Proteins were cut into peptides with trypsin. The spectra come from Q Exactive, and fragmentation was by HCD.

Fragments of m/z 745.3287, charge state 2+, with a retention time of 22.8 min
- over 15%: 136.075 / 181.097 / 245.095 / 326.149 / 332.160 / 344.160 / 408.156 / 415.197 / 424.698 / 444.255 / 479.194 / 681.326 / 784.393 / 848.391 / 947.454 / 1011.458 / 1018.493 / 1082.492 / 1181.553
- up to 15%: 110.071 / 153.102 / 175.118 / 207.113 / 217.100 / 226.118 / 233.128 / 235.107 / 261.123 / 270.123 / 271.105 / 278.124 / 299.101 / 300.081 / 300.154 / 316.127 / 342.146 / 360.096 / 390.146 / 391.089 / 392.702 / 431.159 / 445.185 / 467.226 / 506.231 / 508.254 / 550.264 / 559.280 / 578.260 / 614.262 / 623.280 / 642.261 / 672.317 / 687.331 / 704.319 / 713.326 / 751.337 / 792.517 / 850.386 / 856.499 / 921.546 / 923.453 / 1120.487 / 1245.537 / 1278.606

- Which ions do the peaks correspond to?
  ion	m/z
immonium Y	136.08
y1	175.12
b2-CH4SO	181.10
a2	217.10
b2	245.10
int. PYA	332.16
b3-CH4SO	344.16
b3-H2O	390.15
y7-CH4SO 2+	392.70
b3	408.16
b4-CH4SO	415.20
y7 2+	424.70
y4-CH4SO	444.26
b4	479.19
y8 2+	506.23
y4	508.25
y5-CH4SO	559.28
b5-CH4SO	578.26
a5	614.26
y5	623.28
b5	642.26
parent-CH4SO 2+	713.33
y6	751.34
y7-CH4SO	784.39
y7	848.39
y8-CH4SO	947.45
y8	1011.46
y9-CH4SO	1018.49
y9	1082.49
y10-CH4SO	1181.55
y11-CH4SO	1278.61

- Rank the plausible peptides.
  M[+15.9949]PYAYPQDVSM[+15.9949]R
Est. probability: 0.99
Close rivals: none close